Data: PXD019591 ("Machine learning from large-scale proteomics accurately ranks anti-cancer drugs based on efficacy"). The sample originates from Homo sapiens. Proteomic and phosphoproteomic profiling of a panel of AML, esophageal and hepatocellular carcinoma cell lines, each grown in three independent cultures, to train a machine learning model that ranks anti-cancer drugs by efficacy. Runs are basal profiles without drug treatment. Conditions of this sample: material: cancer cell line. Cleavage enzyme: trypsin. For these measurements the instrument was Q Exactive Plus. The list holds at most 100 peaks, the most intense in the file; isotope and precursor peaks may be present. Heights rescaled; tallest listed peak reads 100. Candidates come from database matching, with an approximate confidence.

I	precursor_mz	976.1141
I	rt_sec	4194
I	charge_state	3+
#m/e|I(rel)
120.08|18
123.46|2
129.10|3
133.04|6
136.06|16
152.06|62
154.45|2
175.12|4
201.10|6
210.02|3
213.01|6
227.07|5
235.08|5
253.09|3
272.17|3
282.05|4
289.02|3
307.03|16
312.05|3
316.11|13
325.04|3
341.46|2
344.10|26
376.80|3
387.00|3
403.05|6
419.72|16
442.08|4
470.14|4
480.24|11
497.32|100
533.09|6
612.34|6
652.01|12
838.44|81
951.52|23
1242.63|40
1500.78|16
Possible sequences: {"NS(ph)C(cam)PGPLDSSAFLSSDFLLPEDPKPR": "85%"}
Molecular formula: C125H193N32O45PS; Precursor error: -1.7 ppm; Matched intensity: 58%; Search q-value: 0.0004; Organism: Homo sapiens
Assignments: 120.08 immonium F | 133.04 immonium C(cam) | 175.12 y1 | 272.17 y2 | 282.05 b2 | 344.10 b3-98 | 419.72 y7^2 | 442.08 b3 | 480.24 internal-PGPLD | 497.32 y4 | 612.34 y5 | 838.44 y7 | 951.52 y8 | 1500.78 y13